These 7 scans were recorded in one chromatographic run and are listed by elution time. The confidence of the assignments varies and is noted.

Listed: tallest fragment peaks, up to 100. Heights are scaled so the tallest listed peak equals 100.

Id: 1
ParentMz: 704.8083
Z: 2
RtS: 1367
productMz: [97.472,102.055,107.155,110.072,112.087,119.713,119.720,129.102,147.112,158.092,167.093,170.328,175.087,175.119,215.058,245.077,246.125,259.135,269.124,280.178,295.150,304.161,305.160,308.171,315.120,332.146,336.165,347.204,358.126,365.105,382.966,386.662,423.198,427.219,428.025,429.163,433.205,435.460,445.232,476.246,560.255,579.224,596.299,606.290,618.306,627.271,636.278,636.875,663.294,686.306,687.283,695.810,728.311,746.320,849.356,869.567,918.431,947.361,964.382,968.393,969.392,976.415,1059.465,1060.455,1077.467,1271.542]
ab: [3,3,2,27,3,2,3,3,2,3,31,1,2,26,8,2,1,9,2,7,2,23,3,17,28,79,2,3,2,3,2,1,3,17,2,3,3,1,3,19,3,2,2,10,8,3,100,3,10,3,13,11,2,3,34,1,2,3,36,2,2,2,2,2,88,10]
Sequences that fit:
1. HH(cam)LDGETEEER, medium, 75%
Precursor neutral mass: 1407.602 Da
Interpreted peaks:
636.28	y_10^2
1077.47	y_9
332.15	b_2
964.38	y_8
849.36	y_7
110.07	immonium H
175.12	y_1
304.16	y_2
308.17	internal H(cam)L
427.22	b_3-H2O
695.81	precursor-H2O^2
1271.54	y_10
663.29	y_5
280.18	internal H(cam)L-CO
627.27	y_10-H2O^2
746.32	b_6
423.20	internal H(cam)LD
102.06	immonium E
560.26	b_4
112.09	immonium R-NH3
947.36	y_8-NH3
445.23	b_3
158.09	y_1-NH3
433.21	y_3
976.42	b_8
1059.47	y_9-H2O
728.31	b_6-H2O

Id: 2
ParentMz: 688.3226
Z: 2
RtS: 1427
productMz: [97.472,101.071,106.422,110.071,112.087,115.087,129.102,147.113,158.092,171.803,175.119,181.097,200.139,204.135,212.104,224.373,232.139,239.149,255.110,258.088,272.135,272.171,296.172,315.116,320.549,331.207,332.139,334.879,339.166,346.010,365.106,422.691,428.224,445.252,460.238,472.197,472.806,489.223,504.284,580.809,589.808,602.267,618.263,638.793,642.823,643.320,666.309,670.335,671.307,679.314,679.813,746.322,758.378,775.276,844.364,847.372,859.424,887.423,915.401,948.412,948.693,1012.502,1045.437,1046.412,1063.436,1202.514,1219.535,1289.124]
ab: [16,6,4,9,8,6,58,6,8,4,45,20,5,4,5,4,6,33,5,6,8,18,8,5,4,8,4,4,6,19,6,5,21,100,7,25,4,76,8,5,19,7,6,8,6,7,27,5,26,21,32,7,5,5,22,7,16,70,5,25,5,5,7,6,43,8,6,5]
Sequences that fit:
1. (cam)-VRDTTQEPC(cam)GR, medium, 70%
Precursor neutral mass: 1374.631 Da
Interpreted peaks:
489.22	y_4
887.42	b_7
129.10	a_1
175.12	y_1
1063.44	y_9
679.81	precursor-NH3^2
472.20	y_4-NH3
948.41	y_8
679.31	precursor-H2O^2
428.22	b_3
859.42	a_7
272.14	internal RD
296.17	b_2-NH3
158.09	y_1-NH3
112.09	immonium R-NH3
1202.51	y_10-NH3
746.32	y_6
1045.44	y_9-H2O
847.37	y_7
1046.41	y_9-NH3
618.26	y_5
258.09	internal PC(cam)
232.14	y_2
101.07	immonium Q
1219.54	y_10
758.38	b_6

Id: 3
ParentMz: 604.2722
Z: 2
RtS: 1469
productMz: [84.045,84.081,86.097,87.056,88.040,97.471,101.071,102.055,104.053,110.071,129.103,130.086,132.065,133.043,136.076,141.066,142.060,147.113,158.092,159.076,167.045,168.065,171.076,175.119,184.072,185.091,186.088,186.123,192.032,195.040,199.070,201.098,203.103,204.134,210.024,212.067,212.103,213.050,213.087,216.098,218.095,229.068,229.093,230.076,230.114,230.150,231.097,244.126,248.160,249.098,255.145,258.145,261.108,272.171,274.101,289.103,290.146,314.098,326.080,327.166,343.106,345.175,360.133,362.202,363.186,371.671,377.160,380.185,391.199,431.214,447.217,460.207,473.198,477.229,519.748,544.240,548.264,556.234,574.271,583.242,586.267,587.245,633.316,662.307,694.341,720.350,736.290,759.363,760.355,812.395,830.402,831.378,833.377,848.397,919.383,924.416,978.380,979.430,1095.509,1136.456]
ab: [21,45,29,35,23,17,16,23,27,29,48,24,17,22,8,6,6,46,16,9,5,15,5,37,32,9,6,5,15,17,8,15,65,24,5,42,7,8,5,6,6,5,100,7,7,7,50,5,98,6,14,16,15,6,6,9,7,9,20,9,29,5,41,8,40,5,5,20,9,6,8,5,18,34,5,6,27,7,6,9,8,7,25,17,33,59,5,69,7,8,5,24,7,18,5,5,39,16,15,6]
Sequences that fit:
1. NNMQSGVNN(deam)TK, medium, 80%
2. NNMQSGVN(deam)NTK, very low, 20%
Localization is not certain.
Precursor neutral mass: 1206.530 Da
Interpreted peaks for the first candidate:
229.09	b_2
248.16	y_2
720.35	y_7
129.10	y_1-H2O
147.11	y_1
84.08	immonium K-NH3
212.07	b_2-NH3
360.13	b_3
363.19	y_3
87.06	a_1
477.23	y_4
343.11	b_3-NH3
104.05	immonium M
633.32	y_6
831.38	y_8-NH3
130.09	y_1-NH3
84.05	immonium Q-NH3
101.07	immonium Q
201.10	a_2
230.15	y_2-H2O
345.18	y_3-H2O
460.21	y_4-NH3
830.40	y_8-H2O
244.13	internal SGV

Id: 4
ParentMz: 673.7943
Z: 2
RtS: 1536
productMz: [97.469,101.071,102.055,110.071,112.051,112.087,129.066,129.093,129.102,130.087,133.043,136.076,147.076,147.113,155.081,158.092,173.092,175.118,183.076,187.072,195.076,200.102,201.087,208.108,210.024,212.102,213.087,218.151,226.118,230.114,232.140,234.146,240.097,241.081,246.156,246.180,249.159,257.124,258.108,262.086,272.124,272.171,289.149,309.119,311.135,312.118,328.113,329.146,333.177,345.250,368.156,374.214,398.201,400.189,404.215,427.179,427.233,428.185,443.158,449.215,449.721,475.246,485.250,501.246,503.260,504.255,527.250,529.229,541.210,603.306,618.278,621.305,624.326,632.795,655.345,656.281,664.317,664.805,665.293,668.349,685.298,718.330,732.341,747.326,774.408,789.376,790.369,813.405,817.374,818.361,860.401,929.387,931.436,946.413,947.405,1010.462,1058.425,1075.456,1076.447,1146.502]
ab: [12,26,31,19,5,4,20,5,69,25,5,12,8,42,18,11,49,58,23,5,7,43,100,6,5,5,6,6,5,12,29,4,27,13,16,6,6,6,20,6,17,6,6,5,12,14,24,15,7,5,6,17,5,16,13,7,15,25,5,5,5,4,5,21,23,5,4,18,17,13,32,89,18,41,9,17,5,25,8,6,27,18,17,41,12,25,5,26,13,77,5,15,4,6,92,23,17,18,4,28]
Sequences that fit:
1. AEAQEAEDQ(deam)QAR, fairly high, 90%
2. AEAQEAEDQQ(deam)AR, very low, 5%
Localization is not certain.
Calculated mass: 1345.5746 Da; Precursor neutral mass: 1345.574 Da
Interpreted peaks for the first candidate:
201.09	b_2
947.41	y_8
818.36	y_7
175.12	y_1
173.09	a_2
747.33	y_6
618.28	y_5
102.06	immonium E
1146.50	y_10
101.07	immonium Q
503.26	y_4
183.08	b_2-H2O
529.23	b_5
1075.46	y_9
374.21	y_3
272.12	b_3
246.16	y_2
929.39	y_8-H2O
329.15	internal EAQ
311.14	internal EAQ-H2O
158.09	y_1-NH3
112.09	immonium R-NH3

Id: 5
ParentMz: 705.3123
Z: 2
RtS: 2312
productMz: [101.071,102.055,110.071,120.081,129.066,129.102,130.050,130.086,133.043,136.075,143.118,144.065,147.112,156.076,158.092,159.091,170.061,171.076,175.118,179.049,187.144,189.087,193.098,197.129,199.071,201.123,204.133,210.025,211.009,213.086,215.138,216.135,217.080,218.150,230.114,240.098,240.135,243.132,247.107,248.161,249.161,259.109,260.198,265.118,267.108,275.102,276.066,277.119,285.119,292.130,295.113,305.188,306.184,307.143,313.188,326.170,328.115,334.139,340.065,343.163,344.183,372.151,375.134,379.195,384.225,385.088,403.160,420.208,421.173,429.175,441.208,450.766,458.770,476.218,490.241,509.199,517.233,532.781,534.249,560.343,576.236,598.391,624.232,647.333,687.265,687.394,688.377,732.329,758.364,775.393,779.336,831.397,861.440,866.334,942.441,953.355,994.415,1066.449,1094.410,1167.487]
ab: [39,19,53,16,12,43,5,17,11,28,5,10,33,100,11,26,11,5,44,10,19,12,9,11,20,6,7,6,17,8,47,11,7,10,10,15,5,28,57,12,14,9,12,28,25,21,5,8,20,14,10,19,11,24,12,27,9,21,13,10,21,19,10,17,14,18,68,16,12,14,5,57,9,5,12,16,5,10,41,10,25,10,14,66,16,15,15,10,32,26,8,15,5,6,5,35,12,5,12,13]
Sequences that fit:
1. LETLSNQN(deam)SDC(cam)K, fairly high, 90%
Calculated mass: 1408.6140 Da; Precursor neutral mass: 1408.610 Da
Interpreted peaks:
215.14	a_2
129.10	y_1-H2O
101.07	immonium Q
953.36	y_8
147.11	y_1
243.13	b_2
326.17	b_3-H2O
307.14	y_2
344.18	b_3
102.06	immonium E
130.09	y_1-NH3
509.20	y_4
624.23	y_5
1167.49	y_10
133.04	immonium C(cam)
866.33	y_7
1066.45	y_9

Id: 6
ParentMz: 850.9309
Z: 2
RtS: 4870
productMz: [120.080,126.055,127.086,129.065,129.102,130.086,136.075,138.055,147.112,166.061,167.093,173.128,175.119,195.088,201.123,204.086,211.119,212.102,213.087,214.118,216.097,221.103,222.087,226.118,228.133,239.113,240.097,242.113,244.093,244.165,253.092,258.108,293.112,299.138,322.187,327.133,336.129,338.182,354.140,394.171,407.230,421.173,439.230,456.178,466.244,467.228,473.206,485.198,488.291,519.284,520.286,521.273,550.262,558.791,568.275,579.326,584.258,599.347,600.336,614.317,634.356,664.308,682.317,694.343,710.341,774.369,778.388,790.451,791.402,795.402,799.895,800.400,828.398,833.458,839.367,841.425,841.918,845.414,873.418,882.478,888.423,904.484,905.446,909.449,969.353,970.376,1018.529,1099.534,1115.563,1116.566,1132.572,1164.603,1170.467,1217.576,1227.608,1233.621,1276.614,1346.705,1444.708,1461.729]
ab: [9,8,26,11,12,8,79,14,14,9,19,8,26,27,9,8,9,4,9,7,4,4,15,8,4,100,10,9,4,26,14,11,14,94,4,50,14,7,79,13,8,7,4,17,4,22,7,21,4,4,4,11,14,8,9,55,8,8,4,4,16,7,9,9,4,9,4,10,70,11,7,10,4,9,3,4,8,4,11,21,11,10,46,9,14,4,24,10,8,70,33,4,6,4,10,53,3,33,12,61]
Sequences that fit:
1. THN(deam)LTNLNPDLQYR as its M+1 isotope, fairly high, 90%
Calculated mass: 1698.8325 Da; Precursor neutral mass: 1699.847 Da (M+1 peak)
Interpreted peaks:
239.11	b_2
354.14	b_3
136.08	immonium Y
791.40	y_6
1461.73	y_12
579.33	y_4
1233.62	y_10
905.45	y_7
1132.57	y_9
1346.71	y_11
175.12	y_1
1018.53	y_8
467.23	b_4
550.26	b_5-H2O
253.09	internal HN(deam)
336.13	b_3-H2O
1444.71	y_12-NH3
888.42	y_7-NH3
795.40	b_7
800.40	y_13^2 M+1
568.28	b_5
909.45	b_8
682.32	b_6
211.12	a_2
774.37	y_6-NH3
694.34	y_5
213.09	internal PD
841.92	precursor-NH3^2
338.18	y_2
799.90	y_13^2
664.31	b_6-H2O
841.43	precursor-H2O^2
228.13	internal NL
212.10	internal NP
216.10	internal TN
221.10	b_2-H2O
439.23	a_4
466.24	y_3
1217.58	b_11-NH3

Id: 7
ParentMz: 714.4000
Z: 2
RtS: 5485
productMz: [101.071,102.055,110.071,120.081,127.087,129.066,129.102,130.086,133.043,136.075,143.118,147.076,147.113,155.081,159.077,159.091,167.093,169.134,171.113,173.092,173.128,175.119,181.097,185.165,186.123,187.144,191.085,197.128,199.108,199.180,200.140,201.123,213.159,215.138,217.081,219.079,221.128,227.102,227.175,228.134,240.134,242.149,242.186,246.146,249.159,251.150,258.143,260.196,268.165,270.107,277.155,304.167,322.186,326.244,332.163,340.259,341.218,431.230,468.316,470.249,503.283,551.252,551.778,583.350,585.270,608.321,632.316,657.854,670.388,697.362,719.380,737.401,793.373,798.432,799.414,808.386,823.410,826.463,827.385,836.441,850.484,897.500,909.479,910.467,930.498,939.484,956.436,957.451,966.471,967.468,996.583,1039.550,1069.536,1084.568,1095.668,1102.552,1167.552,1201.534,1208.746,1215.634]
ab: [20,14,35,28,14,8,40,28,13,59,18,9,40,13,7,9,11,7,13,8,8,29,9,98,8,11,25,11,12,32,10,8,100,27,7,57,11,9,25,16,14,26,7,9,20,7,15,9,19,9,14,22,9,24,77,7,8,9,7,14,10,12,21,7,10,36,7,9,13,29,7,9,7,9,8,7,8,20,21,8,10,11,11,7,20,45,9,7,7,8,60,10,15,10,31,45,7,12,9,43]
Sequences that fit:
1. LVLYLEH(cam)NLEK, medium, 75%
Precursor neutral mass: 1426.785 Da
Interpreted peaks:
213.16	b_2
185.17	a_2
136.08	immonium Y
939.48	y_7
1102.55	y_8
1215.63	y_9
129.10	y_1-H2O
147.11	y_1
608.32	y_9^2
110.07	immonium H
697.36	y_5
130.09	y_1-NH3
326.24	b_3
551.78	y_8^2
258.14	y_2-H2O
102.06	immonium E
470.25	y_7^2
1039.55	b_8
503.28	y_4
657.85	y_10^2
808.39	y_6-H2O

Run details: Species sampled: Mus musculus. Conditions of this sample: genotype: wild type. Protein cleavage by trypsin. Instrument used: Q Exactive Plus. Fragmentation used: HCD.